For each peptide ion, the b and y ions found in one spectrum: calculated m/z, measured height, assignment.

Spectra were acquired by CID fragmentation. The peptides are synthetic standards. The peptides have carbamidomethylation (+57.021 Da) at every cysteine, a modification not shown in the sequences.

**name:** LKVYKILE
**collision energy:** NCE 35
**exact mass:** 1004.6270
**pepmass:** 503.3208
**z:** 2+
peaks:
242.186,230 "b2"
261.145,50 "y2"
341.255,110 "b3"
374.229,20 "y3"
429.794,170 "b7++"
446.779,250 "y7++"
632.413,40 "b5"
665.387,280 "y5"
745.497,80 "b6"
764.455,999 "y6"
858.581,130 "b7"
892.550,10 "y7"
END

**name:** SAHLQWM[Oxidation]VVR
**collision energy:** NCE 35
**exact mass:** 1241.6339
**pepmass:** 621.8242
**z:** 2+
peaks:
274.187,20 "y2"
296.135,200 "b3"
373.256,50 "y3"
409.219,130 "b4"
520.291,80 "y4"
534.768,10 "b9++"
537.278,140 "b5"
542.790,999 "y8++"
578.308,40 "y9++"
706.370,250 "y5"
723.357,60 "b6"
834.429,430 "y6"
870.393,30 "b7"
947.513,290 "y7"
969.461,40 "b8"
1068.530,70 "b9"
END

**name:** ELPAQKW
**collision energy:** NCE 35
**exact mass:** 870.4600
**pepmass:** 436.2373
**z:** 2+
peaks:
205.097,30 "y1"
243.134,110 "b2"
315.174,999 "y5++"
333.192,100 "y2"
334.192,20 "b6++"
461.251,60 "y3"
532.288,30 "y4"
629.341,350 "y5"
667.377,10 "b6"
END

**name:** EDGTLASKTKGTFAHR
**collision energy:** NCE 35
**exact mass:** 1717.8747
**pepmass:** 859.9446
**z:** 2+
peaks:
312.178,20 "y2"
383.215,30 "y3"
452.225,20 "b9++"
516.230,20 "b5"
530.283,30 "y4"
566.815,60 "y10++"
587.267,20 "b6"
602.333,70 "y11++"
631.331,40 "y5"
658.875,100 "y12++"
674.299,20 "b7"
688.353,320 "y6"
709.399,30 "y13++"
737.910,999 "y14++"
772.889,20 "b15++"
795.423,130 "y15++"
802.394,30 "b8"
816.448,140 "y7"
903.442,40 "b9"
917.495,330 "y8"
1031.537,70 "b10"
1045.590,110 "y9"
1132.622,220 "y10"
1189.606,10 "b12"
1203.659,120 "y11"
1316.743,10 "y12"
1407.711,20 "b14"
1544.770,60 "b15"
END

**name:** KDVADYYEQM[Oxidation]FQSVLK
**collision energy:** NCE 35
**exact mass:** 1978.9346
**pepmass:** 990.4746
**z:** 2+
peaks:
343.198,60 "b3"
359.265,60 "y3"
414.235,70 "b4"
446.297,170 "y4"
492.719,20 "b8++"
529.262,490 "b5"
556.748,30 "b9++"
574.356,80 "y5"
630.266,10 "b10++"
692.325,300 "b6"
703.800,20 "b11++"
721.424,220 "y6"
767.830,50 "b12++"
783.861,10 "y12++"
811.346,80 "b13++"
819.379,60 "y13++"
855.388,360 "b7"
860.880,50 "b14++"
868.460,220 "y7"
917.422,90 "b15++"
926.427,130 "y15++"
996.518,70 "y8"
1112.490,230 "b9"
1125.561,440 "y9"
1259.525,130 "b10"
1288.624,729 "y10"
1406.593,110 "b11"
1451.688,999 "y11"
1534.652,160 "b12"
1566.714,320 "y12"
1621.684,70 "b13"
1637.752,160 "y13"
1720.752,200 "b14"
1736.820,120 "y14"
1833.836,90 "b15"
1851.847,110 "y15"
END

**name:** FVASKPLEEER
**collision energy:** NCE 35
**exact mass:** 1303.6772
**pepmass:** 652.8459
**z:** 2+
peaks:
247.144,70 "b2"
304.162,80 "y2"
318.181,40 "b3"
386.695,10 "y6++"
405.213,70 "b4"
433.204,50 "y3"
450.743,30 "y7++"
494.259,40 "y8++"
529.777,270 "y9++"
533.308,50 "b5"
562.247,20 "y4"
579.312,60 "y10++"
675.331,20 "y5"
772.384,999 "y6"
872.488,30 "b8"
900.479,90 "y7"
987.511,110 "y8"
1001.530,80 "b9"
1058.548,170 "y9"
1130.573,30 "b10"
END

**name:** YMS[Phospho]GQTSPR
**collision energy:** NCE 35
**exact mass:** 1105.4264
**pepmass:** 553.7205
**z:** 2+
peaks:
175.119,380 "y1"
272.172,260 "y2"
295.111,290 "b2"
359.204,519 "y3"
406.669,40 "y7++"
460.251,609 "y4"
462.109,999 "b3"
472.189,60 "y8++"
588.310,30 "y5"
645.331,330 "y6"
647.190,160 "b5"
748.237,90 "b6"
812.330,739 "y7"
835.269,100 "b7"
932.322,320 "b8"
943.370,90 "y8"
END